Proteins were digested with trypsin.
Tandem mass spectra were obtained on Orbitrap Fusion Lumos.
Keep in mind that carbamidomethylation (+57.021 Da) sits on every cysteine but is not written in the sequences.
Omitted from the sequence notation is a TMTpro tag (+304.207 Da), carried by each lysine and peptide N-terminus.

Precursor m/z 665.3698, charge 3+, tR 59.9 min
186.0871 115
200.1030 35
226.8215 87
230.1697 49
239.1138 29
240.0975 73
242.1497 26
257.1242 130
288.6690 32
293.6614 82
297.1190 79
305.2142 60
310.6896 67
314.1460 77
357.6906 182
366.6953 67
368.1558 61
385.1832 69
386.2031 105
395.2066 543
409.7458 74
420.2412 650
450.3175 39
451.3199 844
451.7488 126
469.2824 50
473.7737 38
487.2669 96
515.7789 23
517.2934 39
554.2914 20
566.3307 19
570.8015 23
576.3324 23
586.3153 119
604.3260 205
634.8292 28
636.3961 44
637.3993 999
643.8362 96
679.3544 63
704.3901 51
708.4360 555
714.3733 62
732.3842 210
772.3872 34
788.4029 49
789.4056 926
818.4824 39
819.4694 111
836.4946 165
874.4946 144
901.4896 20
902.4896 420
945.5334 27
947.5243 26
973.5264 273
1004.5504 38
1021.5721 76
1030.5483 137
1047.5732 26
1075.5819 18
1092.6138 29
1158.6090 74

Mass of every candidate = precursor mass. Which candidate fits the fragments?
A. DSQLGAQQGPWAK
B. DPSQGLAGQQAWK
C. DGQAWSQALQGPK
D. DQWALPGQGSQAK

B fits best. Matching the b and y ions to the spectrum gives 4 for A, 15 for B, 2 for C and 2 for D.

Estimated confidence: confident, 99%
Marked peaks: internal QG 186.0871, internal QA 200.1030, internal GLA 242.1497, internal QQ 257.1242, intact tag 305.2142, y2-NH3++ 310.6896, internal GQQ 314.1460, internal AGQQ 385.1832, internal SQGL 386.2031, b1 420.2412, y1 451.3199, b2 517.2934, internal PSQGLA 554.2914, a3 576.3324, b3-H2O 586.3153, b3 604.3260, y2 637.3993, a4 704.3901, y3 708.4360, b4-H2O 714.3733, b4 732.3842, b5 789.4056, y4-H2O 818.4824, y4-NH3 819.4694, y4 836.4946, a6 874.4946, b6 902.4896, a7 945.5334, y5-NH3 947.5243, b7 973.5264, y6-NH3 1004.5504, y6 1021.5721, b8 1030.5483, y7-NH3 1075.5819, y7 1092.6138, b9 1158.6090